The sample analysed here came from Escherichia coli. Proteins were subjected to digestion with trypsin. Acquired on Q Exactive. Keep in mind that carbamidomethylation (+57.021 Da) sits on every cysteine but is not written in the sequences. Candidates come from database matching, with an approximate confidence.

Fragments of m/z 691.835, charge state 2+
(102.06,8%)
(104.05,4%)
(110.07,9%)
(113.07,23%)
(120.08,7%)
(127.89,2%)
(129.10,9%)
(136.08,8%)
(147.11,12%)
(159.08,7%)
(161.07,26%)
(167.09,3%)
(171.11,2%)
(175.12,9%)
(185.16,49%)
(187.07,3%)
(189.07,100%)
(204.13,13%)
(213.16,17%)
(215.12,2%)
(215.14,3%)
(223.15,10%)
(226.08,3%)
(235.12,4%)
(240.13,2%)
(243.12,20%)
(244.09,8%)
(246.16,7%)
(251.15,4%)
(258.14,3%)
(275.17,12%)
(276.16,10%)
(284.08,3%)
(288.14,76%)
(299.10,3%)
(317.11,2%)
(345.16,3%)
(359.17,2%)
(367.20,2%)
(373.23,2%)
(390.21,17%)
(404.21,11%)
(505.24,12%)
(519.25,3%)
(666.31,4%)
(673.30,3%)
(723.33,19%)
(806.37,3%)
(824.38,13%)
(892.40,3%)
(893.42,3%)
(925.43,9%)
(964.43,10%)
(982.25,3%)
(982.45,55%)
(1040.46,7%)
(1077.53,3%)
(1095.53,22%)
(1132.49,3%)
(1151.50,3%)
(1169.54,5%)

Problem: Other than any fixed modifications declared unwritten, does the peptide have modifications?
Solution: No modifications to list.

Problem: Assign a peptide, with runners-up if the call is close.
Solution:
1. GMVIGTTGFDEAGK: 99%

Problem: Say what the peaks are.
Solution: 102.06 imm E, 104.05 imm M, 120.08 imm F, 129.10 y1-H2O, 147.11 y1, 159.08 GT internal, 161.07 a2, 171.11 IG internal, 185.16 VI-CO internal, 189.07 b2, 204.13 y2, 213.16 VI internal, 258.14 y3-NH3, 275.17 y3, 288.14 b3, 404.21 y4, 666.31 y6, 723.33 y7, 806.37 y8-H2O, 824.38 y8, 925.43 y9, 964.43 y10-H2O, 982.45 y10, 1077.53 y11-H2O, 1095.53 y11

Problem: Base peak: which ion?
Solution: The annotation at m/z 189.07 is b2, which stands for the first 2 residues (GM), charge 1+.

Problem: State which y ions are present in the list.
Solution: y1, y2, y3, y4, y6, y7, y8, y9, y10 and y11.